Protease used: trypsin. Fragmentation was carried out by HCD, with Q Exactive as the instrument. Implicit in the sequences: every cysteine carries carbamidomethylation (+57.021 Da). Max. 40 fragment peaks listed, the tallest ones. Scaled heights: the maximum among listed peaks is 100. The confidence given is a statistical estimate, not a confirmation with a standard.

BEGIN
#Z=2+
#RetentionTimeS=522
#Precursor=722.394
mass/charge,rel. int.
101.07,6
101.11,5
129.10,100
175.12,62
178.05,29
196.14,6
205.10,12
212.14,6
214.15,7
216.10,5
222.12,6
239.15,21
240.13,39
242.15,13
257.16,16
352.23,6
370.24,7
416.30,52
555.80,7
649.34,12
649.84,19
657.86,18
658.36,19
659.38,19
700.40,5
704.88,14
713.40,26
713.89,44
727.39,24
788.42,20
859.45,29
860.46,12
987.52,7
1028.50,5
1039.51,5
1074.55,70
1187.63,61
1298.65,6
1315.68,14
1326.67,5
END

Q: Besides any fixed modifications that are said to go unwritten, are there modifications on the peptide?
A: None to report.

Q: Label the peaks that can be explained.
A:
175.12 y1+
416.30 y3+
659.38 y5+
788.42 y6+
859.45 y7+
987.52 y8+
1074.55 y9+
1187.63 y10+
1315.68 y11+
658.36 y11++
257.16 b2+
370.24 b3+
1028.50 b9+
1298.65 y11-NH3+
649.34 y11-H2O++
649.84 y11-NH3++
239.15 b2-H2O+
240.13 b2-NH3+
352.23 b3-H2O+
101.11 a1+
713.40 precursor-H2O++
713.89 precursor-NH3++
214.15 internal QL-CO
216.10 internal SQ
242.15 internal QL
101.07 immonium Q

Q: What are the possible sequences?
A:
#1 KQLSQAEQDKLR (confident)

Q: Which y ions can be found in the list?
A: y1, y3, y5, y6, y7, y8, y9, y10 and y11.

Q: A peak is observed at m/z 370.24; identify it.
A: The signal at m/z 370.24 is annotated b3+: the first 3 residues (KQL), charge 1+.

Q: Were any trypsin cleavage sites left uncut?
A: Yes, 2; the enzyme did not cut after K1 and K10.